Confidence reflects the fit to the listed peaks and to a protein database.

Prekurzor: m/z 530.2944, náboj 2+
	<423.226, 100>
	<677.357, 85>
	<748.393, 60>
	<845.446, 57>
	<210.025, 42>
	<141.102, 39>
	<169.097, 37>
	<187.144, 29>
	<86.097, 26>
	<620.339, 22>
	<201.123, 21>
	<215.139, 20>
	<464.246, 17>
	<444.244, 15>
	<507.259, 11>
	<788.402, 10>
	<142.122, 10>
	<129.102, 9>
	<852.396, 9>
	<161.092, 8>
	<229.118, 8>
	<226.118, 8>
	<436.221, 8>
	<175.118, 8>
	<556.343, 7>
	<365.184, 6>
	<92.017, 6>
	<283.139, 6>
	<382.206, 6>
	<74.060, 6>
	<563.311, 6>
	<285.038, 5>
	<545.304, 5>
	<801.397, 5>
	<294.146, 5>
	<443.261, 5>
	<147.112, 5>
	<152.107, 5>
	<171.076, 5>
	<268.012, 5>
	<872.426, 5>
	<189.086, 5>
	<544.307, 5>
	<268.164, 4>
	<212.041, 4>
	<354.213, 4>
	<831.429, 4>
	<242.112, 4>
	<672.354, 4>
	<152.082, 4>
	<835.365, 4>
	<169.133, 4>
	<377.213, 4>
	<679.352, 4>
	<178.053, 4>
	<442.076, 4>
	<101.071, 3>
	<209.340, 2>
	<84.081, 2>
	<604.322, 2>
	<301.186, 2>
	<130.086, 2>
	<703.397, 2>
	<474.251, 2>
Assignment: LTPAGGVSTTR - 0.99
Precursor error: +2.1 ppm | Cleavages seen: 8 of 10 | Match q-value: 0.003 | Protein: ATP-grasp domain-containing protein (RAM_31985, A0A9R0P257) | Organism: Amycolatopsis mediterranei | Precursor neutral mass: 1058.574 Da
Ion assignments: 74.06 = immonium T, 86.10 = immonium L/I, 141.10 = internal PA-CO, 161.09 = internal ST-CO, 169.10 = internal PA, 171.08 = internal ST-H2O, 175.12 = y1, 187.14 = a2, 189.09 = internal ST, 215.14 = b2, 226.12 = internal PAG, 283.14 = internal PAGG, 377.21 = y3, 382.21 = internal PAGGV, 423.23 = y9^2+, 464.25 = y4, 545.30 = y5-H2O, 563.31 = y5, 620.34 = y6, 677.36 = y7, 748.39 = y8, 845.45 = y9

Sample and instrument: Taxon: Amycolatopsis mediterranei S699. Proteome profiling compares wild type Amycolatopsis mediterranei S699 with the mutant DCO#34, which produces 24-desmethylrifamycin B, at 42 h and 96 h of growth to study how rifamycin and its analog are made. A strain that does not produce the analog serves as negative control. Sample conditions: material: cells. The peptides result from digestion with trypsin. The instrument used was Q Exactive.